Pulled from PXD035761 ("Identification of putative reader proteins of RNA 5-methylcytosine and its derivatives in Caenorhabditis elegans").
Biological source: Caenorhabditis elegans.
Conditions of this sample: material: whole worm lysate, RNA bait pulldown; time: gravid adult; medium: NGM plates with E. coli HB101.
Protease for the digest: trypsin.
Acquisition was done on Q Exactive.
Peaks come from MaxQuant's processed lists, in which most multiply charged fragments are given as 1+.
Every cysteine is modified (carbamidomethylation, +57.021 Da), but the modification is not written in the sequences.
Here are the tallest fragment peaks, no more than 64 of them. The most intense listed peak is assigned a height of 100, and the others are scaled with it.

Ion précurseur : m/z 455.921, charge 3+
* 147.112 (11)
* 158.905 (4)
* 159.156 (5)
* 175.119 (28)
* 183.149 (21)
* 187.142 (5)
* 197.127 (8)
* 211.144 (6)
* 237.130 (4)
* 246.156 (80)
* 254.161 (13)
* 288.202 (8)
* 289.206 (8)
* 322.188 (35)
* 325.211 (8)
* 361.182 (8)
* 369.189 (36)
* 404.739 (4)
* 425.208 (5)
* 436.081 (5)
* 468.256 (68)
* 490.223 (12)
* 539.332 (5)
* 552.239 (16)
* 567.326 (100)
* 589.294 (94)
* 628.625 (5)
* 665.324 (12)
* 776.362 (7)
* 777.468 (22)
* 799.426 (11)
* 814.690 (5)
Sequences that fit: {"RPN(+0.98)VVPIVEDAR": "99%"}
Formula: C59H100N18O19; Calculated monoisotopic mass: 1364.7412 Da; Share of listed intensity explained: 78%; Bonds covered: 9 of 11; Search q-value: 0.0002; Taxon: Caenorhabditis elegans; Neutral mass: 1364.741 Da
Assignments:
- y1+, 175.12
- y2+, 246.16
- y3+, 361.18
- y4+, 490.22
- y5+, 589.29
- y7+, 799.43
- b2+, 254.16
- b3+, 369.19
- b4+, 468.26
- b5+, 567.33
- b7+, 777.47
- a5+, 539.33
- internal PI-CO, 183.15
- internal VP, 197.13
- internal PI, 211.14